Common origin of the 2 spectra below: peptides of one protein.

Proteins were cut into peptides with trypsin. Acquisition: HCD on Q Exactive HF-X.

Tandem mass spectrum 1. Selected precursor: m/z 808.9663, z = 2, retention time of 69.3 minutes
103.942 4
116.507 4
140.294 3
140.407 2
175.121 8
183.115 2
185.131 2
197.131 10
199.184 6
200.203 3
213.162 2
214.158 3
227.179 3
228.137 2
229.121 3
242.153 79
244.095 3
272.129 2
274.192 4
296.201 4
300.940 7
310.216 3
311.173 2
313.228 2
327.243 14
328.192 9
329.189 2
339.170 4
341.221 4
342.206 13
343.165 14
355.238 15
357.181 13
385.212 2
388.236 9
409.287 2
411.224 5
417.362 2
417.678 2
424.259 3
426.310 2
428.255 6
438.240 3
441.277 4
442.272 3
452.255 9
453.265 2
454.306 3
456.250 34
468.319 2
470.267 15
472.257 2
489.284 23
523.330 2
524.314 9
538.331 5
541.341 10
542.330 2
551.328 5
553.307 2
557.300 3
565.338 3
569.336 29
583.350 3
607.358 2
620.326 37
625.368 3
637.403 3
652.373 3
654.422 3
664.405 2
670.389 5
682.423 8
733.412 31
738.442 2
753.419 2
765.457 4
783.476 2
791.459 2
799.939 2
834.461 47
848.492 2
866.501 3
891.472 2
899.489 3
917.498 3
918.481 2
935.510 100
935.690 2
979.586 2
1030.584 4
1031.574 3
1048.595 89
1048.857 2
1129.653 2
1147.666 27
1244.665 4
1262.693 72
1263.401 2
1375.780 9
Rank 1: GALIDVLTTIMTNVR - 0.99
Interpreted peaks: 175.121 [y1], 185.131 [internal AL], 199.184 [internal LI-CO], 213.162 [internal VL], 214.158 [a3], 227.179 [internal LI], 229.121 [internal ID], 242.153 [b3], 274.192 [y2], 327.243 [a4], 328.192 [internal IDV], 342.206 [internal LID], 355.238 [b4], 388.236 [y3], 441.277 [internal LIDV], 442.272 [a5], 452.255 [b5-H2O], 470.267 [b5], 472.257 [y4-NH3], 489.284 [y4], 541.341 [a6], 551.328 [b6-H2O], 569.336 [b6], 620.326 [y5], 654.422 [a7], 664.405 [b7-H2O], 682.423 [b7], 733.412 [y6], 765.457 [b8-H2O], 783.476 [b8], 834.461 [y7], 917.498 [y8-H2O], 918.481 [y8-NH3], 935.510 [y8], 979.586 [b10-H2O], 1030.584 [y9-H2O], 1031.574 [y9-NH3], 1048.595 [y9], 1129.653 [y10-H2O], 1147.666 [y10], 1262.693 [y11], 1375.780 [y12]

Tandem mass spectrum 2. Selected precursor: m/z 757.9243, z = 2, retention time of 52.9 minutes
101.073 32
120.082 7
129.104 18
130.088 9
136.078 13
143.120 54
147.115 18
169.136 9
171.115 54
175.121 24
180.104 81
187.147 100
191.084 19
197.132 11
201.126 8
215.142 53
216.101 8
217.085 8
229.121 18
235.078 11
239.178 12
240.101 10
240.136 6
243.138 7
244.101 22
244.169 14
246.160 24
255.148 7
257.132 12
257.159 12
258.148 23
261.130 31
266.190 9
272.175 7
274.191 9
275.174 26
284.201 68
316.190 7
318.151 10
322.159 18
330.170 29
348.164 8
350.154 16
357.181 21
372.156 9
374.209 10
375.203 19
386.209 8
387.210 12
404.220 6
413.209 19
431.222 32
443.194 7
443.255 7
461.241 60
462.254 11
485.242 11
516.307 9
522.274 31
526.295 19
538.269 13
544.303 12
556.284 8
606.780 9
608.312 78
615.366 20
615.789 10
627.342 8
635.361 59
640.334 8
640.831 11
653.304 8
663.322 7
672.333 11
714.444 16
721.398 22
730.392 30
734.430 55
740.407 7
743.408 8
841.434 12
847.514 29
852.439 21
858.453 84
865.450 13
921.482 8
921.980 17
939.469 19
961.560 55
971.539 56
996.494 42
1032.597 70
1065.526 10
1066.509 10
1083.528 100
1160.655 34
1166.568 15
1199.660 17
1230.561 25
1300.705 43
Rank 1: TITDLIQDNNIVR - 0.99
Interpreted peaks: 101.073 [Q immonium], 175.121 [y1], 187.147 [a2], 197.132 [b2-H2O], 215.142 [b2], 274.191 [y2], 316.190 [b3], 330.170 [internal ITD], 413.209 [b4-H2O], 431.222 [b4], 443.255 [internal ITDL], 516.307 [a5], 526.295 [b5-H2O], 544.303 [b5], 615.366 [y5], 730.392 [y6], 841.434 [y7-NH3], 858.453 [y7], 971.539 [y8], 1199.660 [y10], 1300.705 [y11]
Probable co-eluting peptide: IDQQANLVLFEAR, 2+, precursor 758.92. Ions: 229.121 [b2], 246.160 [y2], 357.181 [b3], 375.203 [y3], 485.242 [b4], 522.274 [y4], 556.284 [b5], 635.361 [y5], 734.430 [y6], 847.514 [y7], 961.560 [y8], 1032.597 [y9], 1160.655 [y10]

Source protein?
IMP dehydrogenase (C122C_1842, A0A9Q3XUS3, Leuconostoc gasicomitatum).

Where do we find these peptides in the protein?
GALIDVLTTIMTNVR (331-345), TITDLIQDNNIVR (355-367).

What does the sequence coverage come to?
28 of 390 residues; coverage 7%.